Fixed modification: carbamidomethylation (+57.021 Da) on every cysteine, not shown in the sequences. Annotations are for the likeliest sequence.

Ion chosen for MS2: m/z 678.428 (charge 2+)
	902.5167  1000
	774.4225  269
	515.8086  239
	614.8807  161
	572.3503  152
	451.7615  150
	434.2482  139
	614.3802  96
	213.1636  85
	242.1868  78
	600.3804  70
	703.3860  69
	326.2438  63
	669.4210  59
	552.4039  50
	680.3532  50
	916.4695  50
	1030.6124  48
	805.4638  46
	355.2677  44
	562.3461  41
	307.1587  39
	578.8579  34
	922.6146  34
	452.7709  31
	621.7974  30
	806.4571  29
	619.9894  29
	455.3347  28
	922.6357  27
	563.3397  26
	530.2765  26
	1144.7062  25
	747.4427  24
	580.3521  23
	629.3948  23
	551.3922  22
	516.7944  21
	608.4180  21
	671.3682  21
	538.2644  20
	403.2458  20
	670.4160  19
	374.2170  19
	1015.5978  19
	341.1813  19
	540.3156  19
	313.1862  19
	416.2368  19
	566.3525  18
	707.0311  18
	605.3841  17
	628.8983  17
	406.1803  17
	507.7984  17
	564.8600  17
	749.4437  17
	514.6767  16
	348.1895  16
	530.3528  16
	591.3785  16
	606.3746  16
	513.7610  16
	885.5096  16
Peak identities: 242.1868 -> b2, 326.2438 -> internal LVI, 451.7615 -> y8++, 605.3841 -> b11++, 614.3802 -> y11++, 669.4210 -> prec-H2O++, 902.5167 -> y8, 1015.5978 -> y9
Matches:
* KLVIQGRGLPFK | likely
Observed mass: 1354.841 Da

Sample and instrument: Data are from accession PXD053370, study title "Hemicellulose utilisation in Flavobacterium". The sample was sourced from Flavobacterium sp. F52. Conditions of this sample: strain: DSM2064 (UW101); material: whole cells; medium: minimal A medium with glucose. Proteins were cut into peptides with trypsin. Instrument for these spectra: Orbitrap Fusion.